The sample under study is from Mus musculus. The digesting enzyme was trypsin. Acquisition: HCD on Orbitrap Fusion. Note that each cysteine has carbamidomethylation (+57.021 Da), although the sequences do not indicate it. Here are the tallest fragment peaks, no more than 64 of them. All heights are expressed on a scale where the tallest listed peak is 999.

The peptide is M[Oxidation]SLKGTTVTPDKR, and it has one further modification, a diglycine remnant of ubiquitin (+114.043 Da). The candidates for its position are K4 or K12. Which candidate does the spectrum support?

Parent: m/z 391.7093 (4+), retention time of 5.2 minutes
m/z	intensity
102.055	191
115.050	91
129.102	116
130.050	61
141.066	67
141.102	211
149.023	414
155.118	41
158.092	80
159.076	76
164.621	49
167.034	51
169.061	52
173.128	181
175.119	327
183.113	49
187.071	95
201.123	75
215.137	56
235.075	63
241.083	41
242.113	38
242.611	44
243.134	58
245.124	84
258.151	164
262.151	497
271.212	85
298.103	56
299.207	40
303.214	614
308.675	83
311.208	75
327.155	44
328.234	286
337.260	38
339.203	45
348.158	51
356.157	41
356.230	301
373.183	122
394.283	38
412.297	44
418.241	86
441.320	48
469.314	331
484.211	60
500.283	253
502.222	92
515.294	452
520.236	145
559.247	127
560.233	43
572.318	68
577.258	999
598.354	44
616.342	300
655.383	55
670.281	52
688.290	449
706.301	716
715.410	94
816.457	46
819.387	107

The peptide is M[Oxidation]SLK[GG]GTTVTPDKR, with the modification on K4. Supporting ion data: y2+ at 303.214, y4+ at 515.294 and y5+ at 616.342. Fit: K4, not K12.

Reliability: 0.99
Peak labels:
- y1+, 175.12
- y2+, 303.21
- y3+, 418.24
- y4+, 515.29
- y4++, 258.15
- y5+, 616.34
- y5++, 308.68
- y6+, 715.41
- y7+, 816.46
- b2+, 235.08
- b3+, 348.16
- y1-NH3+, 158.09
- internal SLK[GG]G, 500.28